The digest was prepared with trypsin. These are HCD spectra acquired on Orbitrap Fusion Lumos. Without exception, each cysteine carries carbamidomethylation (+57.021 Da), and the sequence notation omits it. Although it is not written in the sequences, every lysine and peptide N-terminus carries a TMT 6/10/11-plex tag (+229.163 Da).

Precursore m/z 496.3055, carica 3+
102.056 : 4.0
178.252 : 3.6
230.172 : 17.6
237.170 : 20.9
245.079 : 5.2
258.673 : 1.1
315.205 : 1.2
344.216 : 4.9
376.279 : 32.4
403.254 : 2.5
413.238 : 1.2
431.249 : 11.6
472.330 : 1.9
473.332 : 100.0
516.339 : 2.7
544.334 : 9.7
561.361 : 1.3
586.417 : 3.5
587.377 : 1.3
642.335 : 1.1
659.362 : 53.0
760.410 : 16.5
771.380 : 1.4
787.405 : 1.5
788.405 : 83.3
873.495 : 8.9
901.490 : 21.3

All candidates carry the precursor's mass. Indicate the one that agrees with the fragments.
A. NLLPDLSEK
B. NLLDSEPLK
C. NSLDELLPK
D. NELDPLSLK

C - NSLDELLPK. Per candidate, the matched b and y ions number 2 for A, 4 for B, 10 for C and 2 for D.

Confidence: near certain
Ion assignments: 376.279 -> y1 | 473.332 -> y2 | 237.170 -> y2++ | 586.417 -> y3 | 344.216 -> b1 | 431.249 -> b2 | 544.334 -> b3 | 659.362 -> b4 | 788.405 -> b5 | 901.490 -> b6 | 413.238 -> b2-H2O | 642.335 -> b4-NH3 | 771.380 -> b5-NH3 | 403.254 -> a2 | 516.339 -> a3 | 760.410 -> a5 | 873.495 -> a6 | 245.079 -> int DE | 102.056 -> E immonium | 230.172 -> tag ion